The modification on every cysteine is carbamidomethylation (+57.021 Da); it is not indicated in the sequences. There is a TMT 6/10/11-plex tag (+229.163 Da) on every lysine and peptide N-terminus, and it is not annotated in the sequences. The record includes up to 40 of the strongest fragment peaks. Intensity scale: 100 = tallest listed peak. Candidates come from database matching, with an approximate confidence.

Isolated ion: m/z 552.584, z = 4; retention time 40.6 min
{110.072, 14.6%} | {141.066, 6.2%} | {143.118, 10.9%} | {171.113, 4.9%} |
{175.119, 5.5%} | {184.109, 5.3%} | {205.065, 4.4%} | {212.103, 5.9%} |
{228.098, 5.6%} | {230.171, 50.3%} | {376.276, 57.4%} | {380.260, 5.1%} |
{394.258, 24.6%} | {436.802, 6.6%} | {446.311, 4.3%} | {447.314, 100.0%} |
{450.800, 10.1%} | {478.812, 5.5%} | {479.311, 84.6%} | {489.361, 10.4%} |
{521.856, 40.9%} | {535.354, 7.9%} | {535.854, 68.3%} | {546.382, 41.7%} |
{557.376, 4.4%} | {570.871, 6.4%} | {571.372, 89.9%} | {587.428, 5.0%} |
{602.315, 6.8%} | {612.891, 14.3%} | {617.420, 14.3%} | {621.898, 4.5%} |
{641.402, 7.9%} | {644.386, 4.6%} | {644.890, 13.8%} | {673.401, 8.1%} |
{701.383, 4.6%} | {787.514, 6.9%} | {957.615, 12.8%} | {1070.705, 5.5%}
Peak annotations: 376.276 = y_1; 447.314 = y_2; 546.382 = y_3; 617.420 = y_4; 587.428 = b_1; 787.514 = b_3; 394.258 = b_3^2; 450.800 = b_4^2; 957.615 = b_5; 479.311 = b_5^2; 1070.705 = b_6; 535.854 = b_6^2; 571.372 = b_7^2; 644.890 = b_8^2; 673.401 = b_9^2; 143.118 = int IG-28; 171.113 = int IG; 205.065 = int M[+15.9949]G; 230.171 = intact tag
Likeliest peptide: KAEIGIAM[+15.9949]GSGTAVAK (almost certain, 99%)
Mods: oxidation on M8
Elemental formula: C88[13C]12H174N21[15N]3O28S
Explained intensity: 78%
Bonds covered: 12 of 15
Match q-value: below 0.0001
Neutral mass: 2206.307 Da
Order not fixed by the main ion series: A2-E3, S10-T12

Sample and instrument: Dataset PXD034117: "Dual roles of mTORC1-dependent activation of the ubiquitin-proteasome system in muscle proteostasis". The sample material stems from Mus musculus. Conditions of this sample: material: skeletal muscle. Protease for the digest: trypsin. Instrument for these spectra: Q Exactive HF.